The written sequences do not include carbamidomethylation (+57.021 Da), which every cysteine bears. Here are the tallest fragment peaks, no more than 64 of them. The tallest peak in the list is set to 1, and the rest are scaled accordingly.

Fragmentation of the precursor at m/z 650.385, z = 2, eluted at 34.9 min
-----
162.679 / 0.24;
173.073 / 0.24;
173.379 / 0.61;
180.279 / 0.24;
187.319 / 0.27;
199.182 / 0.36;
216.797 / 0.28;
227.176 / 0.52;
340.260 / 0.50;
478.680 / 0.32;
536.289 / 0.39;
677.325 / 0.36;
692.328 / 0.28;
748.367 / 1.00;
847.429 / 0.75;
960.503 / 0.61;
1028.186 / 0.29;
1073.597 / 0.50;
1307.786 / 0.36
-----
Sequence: ILLLVAGNETTR (90%)
Modified residues: none | Formula: C57H102N16O18 | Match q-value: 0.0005 | Source protein: Putative cytochrome P450 124 (FEAC_27970, A0A0D8FT83) | Species: Ferrimicrobium acidiphilum | Specificity: one end was not made by the enzyme
Assignments:
677.325 → y(6)
847.429 → y(8)
1073.597 → y(10)
227.176 → b(2)
340.260 → b(3)
199.182 → a(2)

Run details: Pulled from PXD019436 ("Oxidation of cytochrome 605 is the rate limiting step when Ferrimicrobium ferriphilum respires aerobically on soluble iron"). The material is from Ferrimicrobium acidiphilum DSM 19497. Conditions of this sample: strain: DSM 19497; material: cells. The proteins were cleaved with trypsin. Which instrument and fragmentation? Orbitrap Fusion and HCD.